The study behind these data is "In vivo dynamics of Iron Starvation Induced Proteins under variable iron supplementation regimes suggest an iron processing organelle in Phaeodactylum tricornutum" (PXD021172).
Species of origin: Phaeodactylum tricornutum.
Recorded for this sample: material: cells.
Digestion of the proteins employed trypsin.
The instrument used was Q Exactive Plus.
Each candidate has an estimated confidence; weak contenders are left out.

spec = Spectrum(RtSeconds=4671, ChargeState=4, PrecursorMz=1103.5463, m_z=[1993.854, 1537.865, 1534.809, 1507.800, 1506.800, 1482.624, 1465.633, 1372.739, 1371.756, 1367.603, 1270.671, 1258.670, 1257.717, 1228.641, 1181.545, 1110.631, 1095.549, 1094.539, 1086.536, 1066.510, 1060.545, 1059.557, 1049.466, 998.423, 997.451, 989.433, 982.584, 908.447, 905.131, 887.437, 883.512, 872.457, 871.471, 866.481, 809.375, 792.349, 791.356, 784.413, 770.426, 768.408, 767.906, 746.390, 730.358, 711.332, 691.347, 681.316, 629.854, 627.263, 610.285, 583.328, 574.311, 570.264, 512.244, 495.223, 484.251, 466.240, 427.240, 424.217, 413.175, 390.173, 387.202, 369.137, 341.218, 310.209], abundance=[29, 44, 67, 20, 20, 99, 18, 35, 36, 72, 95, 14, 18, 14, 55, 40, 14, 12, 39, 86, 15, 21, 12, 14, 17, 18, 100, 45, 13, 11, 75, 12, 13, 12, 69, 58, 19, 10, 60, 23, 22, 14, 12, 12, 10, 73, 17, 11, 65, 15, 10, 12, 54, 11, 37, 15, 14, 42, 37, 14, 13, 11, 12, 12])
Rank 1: GVNRFPVLVQFNYPVTWVVTTPSNNVN(deam)GEDGTVQAGEYNK
Assignment confidence: probable, 90%
Mods: deamidation on N27
Calculated mass: 4410.1557 Da
Share of listed intensity explained: 71%
Backbone bonds with an ion: 20 of 39
Taxon: Phaeodactylum tricornutum
Neutral mass: 4410.156 Da
Ion assignments:
310.209  int PVL
341.218  int LVQ
387.202  int VTW
390.173  int QFN
413.175  int PSNN
424.217  y(3)
427.240  b(4)
484.251  int PVTW
512.244  int PSNNV
574.311  b(5)
610.285  y(5)
681.316  y(6)
767.906  b(13) 2+
768.408  b(13) 2+ iso1
770.426  b(7)
791.356  y(15) 2+
792.349  y(7)-NH3
809.375  y(7)
866.481  b(8)-NH3
883.512  b(8)
908.447  y(8)
982.584  b(9)
997.451  y(19) 2+
1066.510  y(10)
1110.631  b(10)
1181.545  y(11)
1257.717  b(11)
1367.603  y(13)
1371.756  b(12)
1465.633  y(14)-NH3
1482.624  y(14)
1534.809  b(13)
1993.854  y(19)